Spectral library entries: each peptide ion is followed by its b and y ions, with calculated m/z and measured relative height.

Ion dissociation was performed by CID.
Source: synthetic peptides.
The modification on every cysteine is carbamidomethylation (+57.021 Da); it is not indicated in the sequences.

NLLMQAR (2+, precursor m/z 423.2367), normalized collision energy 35
  [175.119,1%] = y1+
  [228.134,35%] = b2+
  [246.156,3%] = y2+
  [309.673,3%] = y5++
  [341.218,37%] = b3+
  [366.215,3%] = y6++
  [374.215,12%] = y3+
  [472.259,5%] = b4+
  [505.255,69%] = y4+
  [600.317,2%] = b5+
  [618.339,100%] = y5+

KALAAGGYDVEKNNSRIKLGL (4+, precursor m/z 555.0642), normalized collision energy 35
  [200.139,4%] = b2+
  [256.663,6%] = b6++
  [313.223,4%] = b3+
  [381.572,8%] = y10+++
  [384.261,6%] = b4+
  [424.219,6%] = b9++
  [450.785,2%] = y8++
  [455.298,8%] = b5+
  [457.609,60%] = y12+++
  [473.753,4%] = b10++
  [495.951,27%] = y13+++
  [506.923,6%] = b15+++
  [507.806,12%] = y9++
  [512.319,12%] = b6+
  [538.275,29%] = b11++
  [543.386,13%] = y5+
  [569.341,19%] = b7+
  [571.854,15%] = y10++
  [588.320,54%] = y16+++
  [602.322,2%] = b12++
  [611.999,94%] = y17+++
  [635.678,81%] = y18+++
  [636.375,96%] = y11++
  [639.350,6%] = b18+++
  [659.344,6%] = b13++
  [673.372,44%] = y19+++
  [677.044,6%] = b19+++
  [685.909,29%] = y12++
  [697.052,100%] = y20+++
  [716.365,4%] = b14++
  [732.404,6%] = b8+
  [743.423,38%] = y13++
  [759.881,4%] = b15++
  [824.954,10%] = y14++
  [847.431,17%] = b9+
  [853.465,13%] = y15++
  [881.976,46%] = y16++
  [894.474,2%] = b17++
  [917.495,42%] = y17++
  [946.499,2%] = b10+
  [953.013,42%] = y18++

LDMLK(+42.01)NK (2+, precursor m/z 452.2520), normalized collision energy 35
  [147.113,3%] = y1+
  [229.118,37%] = b2+
  [261.156,14%] = y2+
  [338.197,19%] = y5++
  [360.159,22%] = b3+
  [379.199,1%] = b6++
  [395.710,2%] = y6++
  [431.261,51%] = y3+
  [473.243,12%] = b4+
  [544.345,36%] = y4+
  [643.348,14%] = b5+
  [675.386,100%] = y5+
  [757.391,5%] = b6+
  [790.413,23%] = y6+

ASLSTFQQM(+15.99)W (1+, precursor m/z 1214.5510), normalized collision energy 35
  [352.133,5%] = y2+
  [359.193,2%] = b4+
  [480.191,27%] = y3+
  [607.309,9%] = b6+
  [608.250,45%] = y4+
  [735.367,23%] = b7+
  [755.318,42%] = y5+
  [856.366,33%] = y6+
  [863.426,52%] = b8+
  [943.398,49%] = y7+
  [1010.461,100%] = b9+
  [1056.482,38%] = y8+
  [1143.514,6%] = y9+

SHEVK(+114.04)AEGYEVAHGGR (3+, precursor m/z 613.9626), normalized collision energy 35
  [213.614,5%] = y4++
  [225.098,27%] = b2+
  [227.108,1%] = b4++
  [232.140,2%] = y2+
  [249.133,6%] = y5++
  [289.162,15%] = y3+
  [298.667,4%] = y6++
  [348.177,2%] = b5++
  [354.141,21%] = b3+
  [363.188,3%] = y7++
  [383.696,1%] = b6++
  [426.221,32%] = y4+
  [444.720,3%] = y8++
  [448.217,5%] = b7++
  [453.209,15%] = b4+
  [473.230,16%] = y9++
  [476.728,2%] = b8++
  [497.258,46%] = y5+
  [537.752,10%] = y10++
  [558.259,6%] = b9++
  [573.270,23%] = y11++
  [596.326,100%] = y6+
  [622.781,2%] = b10++
  [672.315,12%] = b11++
  [694.339,23%] = y12++
  [695.347,27%] = b5+
  [707.833,9%] = b12++
  [725.369,25%] = y7+
  [743.873,41%] = y13++
  [766.384,8%] = b6+
  [776.363,15%] = b13++
  [804.874,3%] = b14++
  [808.395,63%] = y14++
  [876.924,2%] = y15++
  [888.432,6%] = y8+
  [895.427,6%] = b7+
  [945.454,12%] = y9+
  [952.448,3%] = b8+
  [1074.496,4%] = y10+
  [1115.512,2%] = b9+
  [1145.533,5%] = y11+
  [1244.554,2%] = b10+
  [1414.660,1%] = b12+

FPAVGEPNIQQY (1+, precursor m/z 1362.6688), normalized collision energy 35
  [438.198,2%] = y3+
  [472.255,1%] = b5+
  [551.282,2%] = y4+
  [601.298,8%] = b6+
  [665.325,2%] = y5+
  [698.351,1%] = b7+
  [762.378,100%] = y6+
  [812.394,6%] = b8+
  [891.421,3%] = y7+
  [925.478,30%] = b9+
  [948.442,11%] = y8+
  [1047.510,12%] = y9+
  [1053.536,20%] = b10+
  [1118.548,10%] = y10+
  [1181.595,32%] = b11+
  [1215.600,9%] = y11+

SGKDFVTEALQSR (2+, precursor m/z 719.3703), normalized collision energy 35
  [262.151,6%] = y2+
  [273.156,3%] = b3+
  [388.183,22%] = b4+
  [390.210,13%] = y3+
  [402.714,1%] = y7++
  [452.248,1%] = y8++
  [503.294,17%] = y4+
  [535.251,20%] = b5+
  [574.331,31%] = y5+
  [583.296,1%] = y10++
  [588.798,3%] = b11++
  [632.314,2%] = b12++
  [634.320,44%] = b6+
  [647.344,31%] = y11++
  [675.854,6%] = y12++
  [703.373,23%] = y6+
  [735.367,5%] = b7+
  [804.421,100%] = y7+
  [864.410,10%] = b8+
  [903.489,47%] = y8+
  [935.447,9%] = b9+
  [1048.531,8%] = b10+
  [1050.558,35%] = y9+
  [1165.585,34%] = y10+
  [1176.589,7%] = b11+
  [1263.622,1%] = b12+

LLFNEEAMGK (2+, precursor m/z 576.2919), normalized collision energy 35
  [204.134,6%] = y2+
  [227.175,18%] = b2+
  [332.652,1%] = y6++
  [335.175,6%] = y3+
  [374.244,4%] = b3+
  [406.212,5%] = y4+
  [463.208,17%] = y8++
  [488.287,3%] = b4+
  [519.750,5%] = y9++
  [535.254,8%] = y5+
  [617.329,3%] = b5+
  [664.297,7%] = y6+
  [746.372,3%] = b6+
  [778.340,21%] = y7+
  [817.409,2%] = b7+
  [925.408,100%] = y8+
  [948.450,7%] = b8+
  [1005.471,2%] = b9+
  [1038.492,3%] = y9+